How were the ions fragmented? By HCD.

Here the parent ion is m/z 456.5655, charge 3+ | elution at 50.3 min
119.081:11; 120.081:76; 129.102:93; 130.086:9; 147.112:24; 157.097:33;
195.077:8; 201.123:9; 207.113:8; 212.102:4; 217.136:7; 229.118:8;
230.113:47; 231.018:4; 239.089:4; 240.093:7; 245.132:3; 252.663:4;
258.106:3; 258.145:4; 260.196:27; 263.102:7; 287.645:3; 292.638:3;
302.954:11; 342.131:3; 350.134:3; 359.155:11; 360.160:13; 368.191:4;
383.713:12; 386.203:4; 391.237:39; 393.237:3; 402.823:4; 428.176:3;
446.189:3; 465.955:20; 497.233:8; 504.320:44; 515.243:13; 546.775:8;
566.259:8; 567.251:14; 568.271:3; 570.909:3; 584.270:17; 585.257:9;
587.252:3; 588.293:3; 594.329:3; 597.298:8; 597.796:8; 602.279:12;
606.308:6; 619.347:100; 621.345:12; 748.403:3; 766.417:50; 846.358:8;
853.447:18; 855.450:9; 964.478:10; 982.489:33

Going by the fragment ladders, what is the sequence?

The precursor at m/z 456.5655, charge 3+, has a neutral mass of 1366.675 Da.

y ladder (C-terminus first), start = water + proton (19.018):
y1 147.112: +128.094 = K
y2 260.196: +113.084 = L/I
y3 391.237: +131.041 = M
y4 504.320: +113.083 = L/I
y5 619.347: +115.027 = D
y6 766.417: +147.070 = F
y7 853.447: +87.030 = S
y8 982.489: +129.042 = E
From the final y ion to the full peptide (MH+): 385.19 = a gap, left open

Reading the b ions from the N-terminus, with a proton (1.007) as the start:
b? 157.097: +156.090 = a gap that fits R, or G + V (order open)
b? 258.145: +101.048 = T
b? 386.203: +128.058 = Q
b? 515.243: +129.040 = E
b? 602.279: +87.036 = S

Together the steps give (156.090 Da)TQESFDLMLK, with each open stretch written as its mass. Read L as L or I.

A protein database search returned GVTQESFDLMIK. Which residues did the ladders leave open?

The gap of 156.090 is GV, calculated 156.090.
The whole peptide comes to 1366.680 Da, against 1366.675 measured.

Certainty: 99%
Annotation: 120.081: imm F, 129.102: a2, 130.086: y1-NH3, 147.112: y1, 157.097: b2, 201.123: int(VT), 212.102: int(TQ-H2O), 217.136: int(LM-CO), 229.118: int(DL), 230.113: int(TQ), 245.132: int(LM), 252.663: y4++, 258.106: int(QE), 258.145: b3, 260.196: y2, 263.102: int(FD), 350.134: int(SFD), 359.155: int(TQE), 360.160: int(DLM), 368.191: b4-H2O, 383.713: y6++, 386.203: b4, 391.237: y3, 446.189: int(TQES), 497.233: b5-H2O, 504.320: y4, 515.243: b5, 546.775: y9-H2O++, 584.270: b6-H2O, 597.298: y10-H2O++, 597.796: y10-H2O++ M+1, 602.279: b6, 619.347: y5, 748.403: y6-H2O, 766.417: y6, 846.358: b8-H2O, 853.447: y7, 964.478: y8-H2O, 982.489: y8